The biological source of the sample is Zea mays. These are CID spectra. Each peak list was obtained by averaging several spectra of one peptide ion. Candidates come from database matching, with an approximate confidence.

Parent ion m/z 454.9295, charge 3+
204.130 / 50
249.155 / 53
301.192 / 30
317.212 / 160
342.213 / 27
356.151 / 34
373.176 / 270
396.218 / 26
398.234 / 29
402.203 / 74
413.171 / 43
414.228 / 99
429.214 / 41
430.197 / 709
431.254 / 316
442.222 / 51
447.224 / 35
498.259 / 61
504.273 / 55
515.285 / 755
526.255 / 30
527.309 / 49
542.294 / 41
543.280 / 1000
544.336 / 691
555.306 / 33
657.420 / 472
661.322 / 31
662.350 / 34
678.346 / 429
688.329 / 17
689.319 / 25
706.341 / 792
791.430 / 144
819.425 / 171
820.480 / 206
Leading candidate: RTDGIYIINLGK
Estimated probability: 99%
PTMs: none | Molecular formula: C61H103N17O18 | Monoisotopic mass: 1361.7667 Da | Explained intensity: 93%
Peak identities: 204.130 is y2 | 317.212 is y3 | 356.151 is b3-NH3 | 373.176 is b3 | 398.234 is int. INLG | 402.203 is a4 | 413.171 is b4-NH3 | 414.228 is y4-NH3 | 430.197 is b4 | 431.254 is y4 | 504.273 is int. YIIN | 515.285 is a5 | 526.255 is b5-NH3 | 527.309 is y5-NH3 | 543.280 is b5 | 544.336 is y5 | 657.420 is y6 | 678.346 is a6 | 688.329 is b6-H2O | 689.319 is b6-NH3 | 706.341 is b6 | 791.430 is a7 | 819.425 is b7 | 820.480 is y7